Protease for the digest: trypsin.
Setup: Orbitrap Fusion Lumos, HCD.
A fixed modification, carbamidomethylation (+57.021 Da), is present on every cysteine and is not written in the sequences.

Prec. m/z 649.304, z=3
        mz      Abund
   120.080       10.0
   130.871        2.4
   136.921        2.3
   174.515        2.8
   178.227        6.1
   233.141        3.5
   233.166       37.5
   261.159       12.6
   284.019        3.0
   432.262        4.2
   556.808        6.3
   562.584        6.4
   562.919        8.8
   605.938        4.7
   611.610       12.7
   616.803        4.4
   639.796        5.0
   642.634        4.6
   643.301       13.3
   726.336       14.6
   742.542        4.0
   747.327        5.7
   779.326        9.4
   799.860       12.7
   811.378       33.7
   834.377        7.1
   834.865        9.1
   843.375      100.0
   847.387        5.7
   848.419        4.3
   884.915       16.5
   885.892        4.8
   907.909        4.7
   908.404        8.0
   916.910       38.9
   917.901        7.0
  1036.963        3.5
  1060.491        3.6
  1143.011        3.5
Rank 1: IFSM[Oxidation]GYRGPMNEDREK
Probability: 0.85
Alternative assignments: none found
Modified residues: oxidation on M4 | Matched intensity: 78%
Ion assignments:
120.08 → imm F
233.17 → a2
261.16 → b2
432.26 → y3
562.58 → y14+++
562.92 → y14+++ isotope
611.61 → y15+++
643.30 → precursor-H2O+++
726.34 → y12++
799.86 → y13++
811.38 → y14-CH4SO++
834.38 → y14-H2O++
834.87 → y14-NH3++
843.38 → y14++
884.92 → y15-CH4SO++
907.91 → y15-H2O++
908.40 → y15-NH3++
916.91 → y15++